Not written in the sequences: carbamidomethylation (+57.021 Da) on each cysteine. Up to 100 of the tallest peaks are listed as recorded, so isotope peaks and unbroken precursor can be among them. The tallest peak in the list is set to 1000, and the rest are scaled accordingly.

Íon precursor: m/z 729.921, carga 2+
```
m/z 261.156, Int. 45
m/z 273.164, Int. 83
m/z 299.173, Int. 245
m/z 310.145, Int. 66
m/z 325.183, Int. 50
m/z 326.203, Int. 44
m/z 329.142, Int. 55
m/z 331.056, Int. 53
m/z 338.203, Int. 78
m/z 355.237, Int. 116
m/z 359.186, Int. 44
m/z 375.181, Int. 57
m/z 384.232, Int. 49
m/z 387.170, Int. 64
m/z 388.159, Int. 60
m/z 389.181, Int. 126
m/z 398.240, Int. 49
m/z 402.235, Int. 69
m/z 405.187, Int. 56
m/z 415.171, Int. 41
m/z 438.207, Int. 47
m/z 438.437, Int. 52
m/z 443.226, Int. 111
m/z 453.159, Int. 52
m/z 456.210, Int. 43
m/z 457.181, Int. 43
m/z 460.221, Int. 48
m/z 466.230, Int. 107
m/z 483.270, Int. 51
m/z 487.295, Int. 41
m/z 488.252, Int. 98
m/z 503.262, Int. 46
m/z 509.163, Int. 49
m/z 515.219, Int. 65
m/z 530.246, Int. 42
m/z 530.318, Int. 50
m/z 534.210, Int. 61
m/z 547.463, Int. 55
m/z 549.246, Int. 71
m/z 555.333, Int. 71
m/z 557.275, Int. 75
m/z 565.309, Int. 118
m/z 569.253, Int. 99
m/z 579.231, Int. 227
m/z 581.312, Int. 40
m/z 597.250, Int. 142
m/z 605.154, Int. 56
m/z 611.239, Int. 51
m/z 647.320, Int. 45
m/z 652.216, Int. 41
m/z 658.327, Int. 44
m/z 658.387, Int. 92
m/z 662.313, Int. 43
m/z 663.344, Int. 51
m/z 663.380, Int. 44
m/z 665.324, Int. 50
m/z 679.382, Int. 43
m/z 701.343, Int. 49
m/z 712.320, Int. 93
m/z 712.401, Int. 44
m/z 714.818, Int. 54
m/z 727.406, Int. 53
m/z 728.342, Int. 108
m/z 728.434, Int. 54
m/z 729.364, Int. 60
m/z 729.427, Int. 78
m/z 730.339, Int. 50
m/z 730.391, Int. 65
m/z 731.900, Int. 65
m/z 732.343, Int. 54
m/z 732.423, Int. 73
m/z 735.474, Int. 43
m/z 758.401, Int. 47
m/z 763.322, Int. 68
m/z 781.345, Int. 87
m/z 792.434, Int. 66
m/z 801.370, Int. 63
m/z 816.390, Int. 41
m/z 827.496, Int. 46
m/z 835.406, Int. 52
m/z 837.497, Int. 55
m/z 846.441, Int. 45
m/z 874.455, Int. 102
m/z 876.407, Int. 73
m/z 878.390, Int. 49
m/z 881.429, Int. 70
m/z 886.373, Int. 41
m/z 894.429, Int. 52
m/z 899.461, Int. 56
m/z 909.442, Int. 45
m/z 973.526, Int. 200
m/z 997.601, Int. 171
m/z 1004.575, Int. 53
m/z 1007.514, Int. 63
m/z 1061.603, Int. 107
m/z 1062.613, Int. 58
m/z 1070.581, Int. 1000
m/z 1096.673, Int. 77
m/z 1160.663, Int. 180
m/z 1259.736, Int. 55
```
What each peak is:
- b3, 299.173
- b4, 398.240
- y4-CH4SO, 402.235
- y4, 466.230
- y5, 565.309
- y7-CH4SO, 728.434
- y7, 792.434
- y8-CH4SO, 827.496
- y8-NH3, 874.455
- y10-CH4SO, 997.601
- y9, 1004.575
- y10, 1061.603
- y10 M+1, 1062.613
- y11-CH4SO, 1096.673
- y11, 1160.663
- y12, 1259.736
Candidate sequences:
#1 AQVVGLVNLVATM[Oxidation]K (prob. 90%)
Modifications: oxidation on M13 | Monoisotopic mass: 1457.8276 Da | Matched intensity: 20% | Bonds covered: 7 of 13 | Measured neutral mass: 1457.827 Da | Order not fixed by the main ion series: A1-Q2, L6-V7, N8-L9, A11-K14

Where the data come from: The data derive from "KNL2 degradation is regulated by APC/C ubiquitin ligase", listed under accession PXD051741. Species: Arabidopsis thaliana. Proteolysis: trypsin. Measurements were performed with maXis as the instrument.